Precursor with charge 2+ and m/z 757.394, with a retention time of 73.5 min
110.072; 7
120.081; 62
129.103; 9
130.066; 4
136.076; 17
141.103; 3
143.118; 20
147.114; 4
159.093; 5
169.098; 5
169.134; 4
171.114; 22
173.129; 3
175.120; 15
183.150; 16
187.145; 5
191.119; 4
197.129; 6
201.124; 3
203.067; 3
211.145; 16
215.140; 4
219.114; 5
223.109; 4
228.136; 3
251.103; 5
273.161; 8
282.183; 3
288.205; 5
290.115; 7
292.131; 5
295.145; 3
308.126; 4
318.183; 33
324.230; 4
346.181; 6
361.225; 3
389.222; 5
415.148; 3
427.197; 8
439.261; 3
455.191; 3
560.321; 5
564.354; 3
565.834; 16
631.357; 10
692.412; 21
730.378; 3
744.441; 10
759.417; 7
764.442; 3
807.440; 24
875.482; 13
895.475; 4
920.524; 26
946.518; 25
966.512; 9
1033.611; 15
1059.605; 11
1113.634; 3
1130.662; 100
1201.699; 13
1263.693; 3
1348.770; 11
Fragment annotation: {"y1": 175.120, "y3": 346.181, "y5": 560.321, "y6": 631.357, "y7": 744.441, "y8": 875.482, "y9": 946.518, "y10": 1059.605, "y12": 1263.693, "b2": 251.103, "b3": 308.126, "b4": 455.191, "b3-H2O": 290.115, "a2": 223.109, "a4": 427.197, "internal-SGF": 292.131, "internal-GFI": 318.183, "internal-GFIA": 389.222, "imm F": 120.081, "imm Y": 136.076}
Interpretation: YSGFIAMLATLGNR - 99%
Mods: none; Formula: C68H108N18O19S; Theoretical neutral mass: 1512.7759 Da; Share of listed intensity explained: 36%; Cleavages seen: 10 of 13; Precursor neutral mass: 1512.773 Da; Residues the ladder does not order: Y1-S2, T10-L11, G12-N13

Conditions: Protein cleavage by trypsin. Fragmentation method: HCD.